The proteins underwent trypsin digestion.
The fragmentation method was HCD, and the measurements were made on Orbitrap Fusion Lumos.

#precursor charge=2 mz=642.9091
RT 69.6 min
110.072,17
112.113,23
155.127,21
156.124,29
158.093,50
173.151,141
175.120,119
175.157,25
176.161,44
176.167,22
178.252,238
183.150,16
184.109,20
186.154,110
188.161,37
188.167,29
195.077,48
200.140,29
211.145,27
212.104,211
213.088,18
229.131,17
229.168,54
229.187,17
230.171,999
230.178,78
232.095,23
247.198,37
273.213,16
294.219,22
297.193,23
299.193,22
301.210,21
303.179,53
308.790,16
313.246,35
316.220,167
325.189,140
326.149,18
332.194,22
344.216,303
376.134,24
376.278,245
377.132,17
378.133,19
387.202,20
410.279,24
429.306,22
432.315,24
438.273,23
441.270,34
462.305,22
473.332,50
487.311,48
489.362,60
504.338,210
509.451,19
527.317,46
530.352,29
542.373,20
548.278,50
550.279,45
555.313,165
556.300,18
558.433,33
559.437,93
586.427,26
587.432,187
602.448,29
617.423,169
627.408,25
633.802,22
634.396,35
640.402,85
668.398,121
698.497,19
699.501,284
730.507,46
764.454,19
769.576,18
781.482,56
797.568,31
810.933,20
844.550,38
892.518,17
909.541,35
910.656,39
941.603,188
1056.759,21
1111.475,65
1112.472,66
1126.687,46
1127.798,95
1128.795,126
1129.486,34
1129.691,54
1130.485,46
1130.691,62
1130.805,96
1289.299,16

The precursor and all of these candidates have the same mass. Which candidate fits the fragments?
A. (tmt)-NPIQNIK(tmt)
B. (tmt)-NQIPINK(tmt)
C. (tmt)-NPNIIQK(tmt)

Candidate C: (tmt)-NPNIIQK(tmt). Matches (b and y ions) = 7 for A, 4 for B and 12 for C.

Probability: 0.99
Fragment ions: intact tag at 230.171, a1 at 316.220, int PNI at 325.189, b1 at 344.216, y1 at 376.278, int PNII at 438.273, b2 at 441.270, y2-NH3 at 487.311, y2 at 504.338, a3 at 527.317, b3 at 555.313, y3 at 617.423, precursor-NH3^2 at 634.396, a4 at 640.402, b4 at 668.398, y4 at 730.507, b5-NH3 at 764.454, b5 at 781.482, y5 at 844.550, b6-NH3 at 892.518, b6 at 909.541, y6 at 941.603